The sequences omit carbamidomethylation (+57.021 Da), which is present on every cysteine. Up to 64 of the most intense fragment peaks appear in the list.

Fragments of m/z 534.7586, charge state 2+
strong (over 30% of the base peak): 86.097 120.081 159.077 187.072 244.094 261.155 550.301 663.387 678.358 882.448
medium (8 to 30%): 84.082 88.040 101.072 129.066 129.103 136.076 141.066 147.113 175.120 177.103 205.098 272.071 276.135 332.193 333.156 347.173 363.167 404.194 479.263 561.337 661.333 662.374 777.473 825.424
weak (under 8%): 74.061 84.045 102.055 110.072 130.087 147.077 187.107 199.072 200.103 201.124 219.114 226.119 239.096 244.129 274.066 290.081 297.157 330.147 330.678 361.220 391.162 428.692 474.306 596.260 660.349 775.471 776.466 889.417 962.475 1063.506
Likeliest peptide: DAGFQAFANK
Confidence: very high, 99%
PTMs: none; Elemental formula: C48H69N13O15; Calculated monoisotopic mass: 1067.5036 Da; Precursor error: -0.9 ppm; Cleavages seen: 8 of 9; From protein: Elongation factor Ts (tsf, A0ABD0BS32); Protein positions: 86-95; Protein's organism: Enterobacter cloacae; Measured neutral mass: 1067.503 Da; Order not fixed by the main ion series: D1-A2
Annotation: 159.077 -> a2+, 120.081 -> Imm-F, 187.072 -> b2+, 550.301 -> y5+, 244.094 -> b3+, 882.448 -> y8+, 678.358 -> y6+, 261.155 -> y2+, 129.103 -> y1-H2O+, 332.193 -> y3+, 479.263 -> y4+, 177.103 -> internal-GF-CO, 661.333 -> y6-NH3+, 101.072 -> Imm-Q, 147.113 -> y1+, 129.066 -> internal-AG, 363.167 -> a4+, 333.156 -> internal-GFQ, 825.424 -> y7+, 404.194 -> internal-AGFQ, 88.040 -> a1+, 205.098 -> internal-GF, 276.135 -> internal-FQ, 84.082 -> Imm-K-NH3, 347.173 -> internal-FQA, 84.045 -> Imm-Q-NH3, 244.129 -> y2-NH3+, 219.114 -> internal-AF, 130.087 -> y1-NH3+, 200.103 -> internal-QA, 391.162 -> b4+

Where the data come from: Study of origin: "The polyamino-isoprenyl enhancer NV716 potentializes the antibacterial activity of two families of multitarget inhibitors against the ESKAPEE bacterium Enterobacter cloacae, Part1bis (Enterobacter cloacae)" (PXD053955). Organism of origin: Enterobacter cloacae. Sample details: strain: ATCC 23355; material: cell lysate; extract: streptavidin enrichment of click-labelled proteins. The sample was digested using trypsin. Acquisition was done on Q Exactive Plus. Charge deconvolution was applied to those fragments whose charge was readable.